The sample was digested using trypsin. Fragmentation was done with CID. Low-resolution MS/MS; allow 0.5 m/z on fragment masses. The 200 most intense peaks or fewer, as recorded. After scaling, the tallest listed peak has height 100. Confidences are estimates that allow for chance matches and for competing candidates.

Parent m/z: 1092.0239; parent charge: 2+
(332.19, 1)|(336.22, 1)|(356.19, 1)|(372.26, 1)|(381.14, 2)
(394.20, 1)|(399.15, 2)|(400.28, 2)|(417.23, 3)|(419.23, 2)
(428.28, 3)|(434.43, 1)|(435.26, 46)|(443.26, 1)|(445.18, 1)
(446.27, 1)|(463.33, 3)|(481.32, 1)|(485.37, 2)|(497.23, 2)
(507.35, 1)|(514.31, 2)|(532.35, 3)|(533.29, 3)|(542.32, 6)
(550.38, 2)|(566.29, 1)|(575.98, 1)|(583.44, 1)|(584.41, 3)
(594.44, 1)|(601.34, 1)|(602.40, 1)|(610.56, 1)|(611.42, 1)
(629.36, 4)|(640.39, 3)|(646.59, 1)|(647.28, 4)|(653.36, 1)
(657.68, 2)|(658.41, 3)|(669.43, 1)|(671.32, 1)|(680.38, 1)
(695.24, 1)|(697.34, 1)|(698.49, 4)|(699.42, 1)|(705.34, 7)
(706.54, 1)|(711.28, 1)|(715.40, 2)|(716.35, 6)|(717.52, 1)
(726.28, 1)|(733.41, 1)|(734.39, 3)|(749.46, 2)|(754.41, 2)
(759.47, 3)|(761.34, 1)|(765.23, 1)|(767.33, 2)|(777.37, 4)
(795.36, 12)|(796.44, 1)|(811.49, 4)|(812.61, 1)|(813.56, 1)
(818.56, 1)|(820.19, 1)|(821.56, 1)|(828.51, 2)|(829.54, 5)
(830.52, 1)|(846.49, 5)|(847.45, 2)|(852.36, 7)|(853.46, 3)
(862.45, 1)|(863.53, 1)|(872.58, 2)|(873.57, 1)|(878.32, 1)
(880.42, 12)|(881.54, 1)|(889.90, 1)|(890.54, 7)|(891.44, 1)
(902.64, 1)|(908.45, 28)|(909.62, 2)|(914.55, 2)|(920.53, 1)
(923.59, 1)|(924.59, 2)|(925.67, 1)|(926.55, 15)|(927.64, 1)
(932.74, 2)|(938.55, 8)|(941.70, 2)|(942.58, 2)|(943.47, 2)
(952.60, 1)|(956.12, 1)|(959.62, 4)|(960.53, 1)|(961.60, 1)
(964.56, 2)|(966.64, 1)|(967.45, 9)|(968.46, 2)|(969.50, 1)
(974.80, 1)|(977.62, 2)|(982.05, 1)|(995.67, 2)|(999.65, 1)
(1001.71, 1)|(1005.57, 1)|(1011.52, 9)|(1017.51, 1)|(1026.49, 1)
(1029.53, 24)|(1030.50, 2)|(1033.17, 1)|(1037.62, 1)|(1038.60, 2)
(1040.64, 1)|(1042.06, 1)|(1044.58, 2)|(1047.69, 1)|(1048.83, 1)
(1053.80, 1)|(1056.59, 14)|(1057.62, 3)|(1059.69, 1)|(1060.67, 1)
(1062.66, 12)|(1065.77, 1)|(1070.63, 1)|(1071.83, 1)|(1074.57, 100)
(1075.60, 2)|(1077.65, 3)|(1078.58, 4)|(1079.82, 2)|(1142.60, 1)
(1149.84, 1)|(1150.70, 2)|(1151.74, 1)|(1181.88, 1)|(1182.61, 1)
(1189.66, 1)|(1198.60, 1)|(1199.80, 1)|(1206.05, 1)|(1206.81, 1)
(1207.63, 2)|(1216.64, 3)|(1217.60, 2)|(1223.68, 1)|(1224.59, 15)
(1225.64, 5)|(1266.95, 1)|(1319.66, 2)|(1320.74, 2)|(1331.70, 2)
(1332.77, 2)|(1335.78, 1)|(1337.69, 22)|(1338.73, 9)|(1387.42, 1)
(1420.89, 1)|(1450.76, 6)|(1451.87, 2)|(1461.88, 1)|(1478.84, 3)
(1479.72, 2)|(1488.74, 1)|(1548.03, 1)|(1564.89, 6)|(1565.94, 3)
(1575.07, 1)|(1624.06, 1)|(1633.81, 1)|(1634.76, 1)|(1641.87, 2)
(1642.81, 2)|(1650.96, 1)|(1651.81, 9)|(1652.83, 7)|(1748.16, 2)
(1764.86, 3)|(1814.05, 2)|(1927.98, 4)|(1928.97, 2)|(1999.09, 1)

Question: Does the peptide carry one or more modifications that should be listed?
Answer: Yes, as follows: a heavy SILAC label on K20.

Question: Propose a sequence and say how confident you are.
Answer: {"SPAYLSNILEQDFYGGGDTK[+8.0142]": "99%"}

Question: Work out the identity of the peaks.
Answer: 428.28 y4, 532.35 b5, 542.32 y6, 705.34 y7, 706.54 y7+i, 715.40 b7-H2O, 716.35 b7-NH3, 717.52 b7-NH3+i, 829.54 b8-NH3, 830.52 b8-NH3+i, 846.49 b8, 847.45 b8+i, 852.36 y8, 853.46 y8+i, 942.58 b9-NH3, 959.62 b9, 960.53 b9+i, 964.56 y17²⁺, 967.45 y9, 968.46 y9+i, 1077.65 y10-H2O, 1078.58 y10-NH3, 1216.64 b11, 1217.60 b11+i, 1224.59 y11, 1225.64 y11+i, 1331.70 b12, 1332.77 b12+i, 1337.69 y12, 1338.73 y12+i, 1478.84 b13, 1479.72 b13+i, 1564.89 y14, 1565.94 y14+i, 1641.87 b14, 1642.81 b14+i, 1651.81 y15, 1652.83 y15+i, 1764.86 y16

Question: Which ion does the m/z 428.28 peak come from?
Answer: m/z 428.28 represents y4, namely the last 4 residues (GDTK), charge 1+.

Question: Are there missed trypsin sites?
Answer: None.